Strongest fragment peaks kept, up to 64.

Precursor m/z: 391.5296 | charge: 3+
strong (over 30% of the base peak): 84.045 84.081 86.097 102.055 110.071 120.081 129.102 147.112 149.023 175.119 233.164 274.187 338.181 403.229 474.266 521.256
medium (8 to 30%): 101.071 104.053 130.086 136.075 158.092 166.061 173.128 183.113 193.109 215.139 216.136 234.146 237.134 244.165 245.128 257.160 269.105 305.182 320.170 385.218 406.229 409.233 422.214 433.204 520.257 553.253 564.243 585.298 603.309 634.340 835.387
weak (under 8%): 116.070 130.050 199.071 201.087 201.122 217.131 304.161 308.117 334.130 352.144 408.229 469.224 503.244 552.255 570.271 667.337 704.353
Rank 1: TVHMTEAEVR
Conf.: very high
Could also be: n/a
Mods: none; Calculated mass: 1171.5656 Da; Mass error: +1.2 ppm; Intensity explained: 39%; Cleavages seen: 8 of 9; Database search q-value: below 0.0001; Source protein: Serine/threonine-protein phosphatase (MEDL_29785, A0A8S3S640); Protein's organism: Mytilus edulis; Neutral mass: 1171.567 Da
Annotated peaks: immonium E-H2O at 84.045; immonium E at 102.055; immonium M at 104.053; immonium H at 110.071; y1-NH3 at 158.092; a2 at 173.128; y1 at 175.119; b2-H2O at 183.113; b2 at 201.122; y2-NH3 at 257.160; y2 at 274.187; b3-H2O at 320.170; b3 at 338.181; y3-H2O at 385.218; y3 at 403.229; b4 at 469.224; y4 at 474.266; b5-H2O at 552.255; b5 at 570.271; y5-H2O at 585.298; y5 at 603.309; y6 at 704.353
Likely interfering peptide: FIDTASK, 2+, precursor 391.21. Ions: y1 at 147.112; y2 at 234.146; y3 at 305.182; y4 at 406.229; y5 at 521.256; y6 at 634.340

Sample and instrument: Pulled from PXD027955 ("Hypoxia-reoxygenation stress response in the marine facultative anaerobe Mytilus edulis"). The sample is from Mytilus edulis. Experimental condition: material: digestive gland mitochondria; extract: phosphoprotein enrichment; treatment: hypoxia-reoxygenation (10 min anoxia, 15 min reoxygenation). The peptides come from proteins digested with trypsin. Instrument for these spectra: Q Exactive.